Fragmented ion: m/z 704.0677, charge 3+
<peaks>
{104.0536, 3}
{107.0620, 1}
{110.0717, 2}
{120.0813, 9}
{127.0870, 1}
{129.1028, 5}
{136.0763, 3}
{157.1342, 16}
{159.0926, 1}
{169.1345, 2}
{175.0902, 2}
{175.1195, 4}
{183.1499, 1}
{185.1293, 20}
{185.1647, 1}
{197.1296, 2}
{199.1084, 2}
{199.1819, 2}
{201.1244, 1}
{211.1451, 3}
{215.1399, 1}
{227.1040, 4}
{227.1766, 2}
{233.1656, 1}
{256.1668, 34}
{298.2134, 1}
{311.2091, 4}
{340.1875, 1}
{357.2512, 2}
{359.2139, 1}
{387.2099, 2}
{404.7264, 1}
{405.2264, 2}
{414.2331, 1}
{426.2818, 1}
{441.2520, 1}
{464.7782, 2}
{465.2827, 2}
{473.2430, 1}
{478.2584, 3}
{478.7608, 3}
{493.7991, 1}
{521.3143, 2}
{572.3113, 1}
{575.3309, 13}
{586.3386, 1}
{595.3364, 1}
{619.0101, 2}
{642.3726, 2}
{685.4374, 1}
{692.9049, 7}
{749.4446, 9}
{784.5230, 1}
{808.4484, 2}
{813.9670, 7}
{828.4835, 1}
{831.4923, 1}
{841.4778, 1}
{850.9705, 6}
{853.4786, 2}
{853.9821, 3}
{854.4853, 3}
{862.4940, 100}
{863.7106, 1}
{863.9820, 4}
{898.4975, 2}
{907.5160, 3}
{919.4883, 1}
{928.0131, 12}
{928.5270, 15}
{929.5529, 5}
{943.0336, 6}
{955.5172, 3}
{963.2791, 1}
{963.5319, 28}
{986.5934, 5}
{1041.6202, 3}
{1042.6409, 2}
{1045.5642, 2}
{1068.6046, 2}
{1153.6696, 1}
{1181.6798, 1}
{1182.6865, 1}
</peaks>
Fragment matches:
imm. M 104.0536
a_2 157.1342
y_1 175.1195
b_2 185.1293
IT-H2O internal 197.1296
PE-CO internal 199.1084
IT internal 215.1399
PE internal 227.1040
b_3 256.1668
PEI internal 340.1875
a_4 359.2139
b_4 387.2099
y_9++ 521.3143
y_16+++ 619.0101
y_11++ 642.3726
y_12++ 692.9049
y_13++ 749.4446
y_7 784.5230
y_14++ 813.9670
y_15-NH3++ 853.9821
y_15-NH3++ M+1 854.4853
y_15++ 862.4940
y_16++ 928.0131
y_17++ 963.5319
y_9 1041.6202
Call: ALAMPEITLEQEVAALVRR (99%)
Mods: none
Formula: C92H160N26O28S
Bonds covered: 10 of 18
Protein's organism: Nitratidesulfovibrio vulgaris
Residues the ladder does not order: A1-L2, L9-E10, Q11-E12, V13-R18

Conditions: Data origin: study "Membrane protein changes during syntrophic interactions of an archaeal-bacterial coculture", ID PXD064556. The study's record names Nitratidesulfovibrio vulgaris str. Hildenborough and Methanococcus maripaludis S2. Conditions of this sample: material: whole cells; medium: CCMA medium, anaerobic, 37 °C; time: stationary phase. Proteins were proteolysed with trypsin. Instrument used: Orbitrap Exploris 480. Fragmentation used: HCD.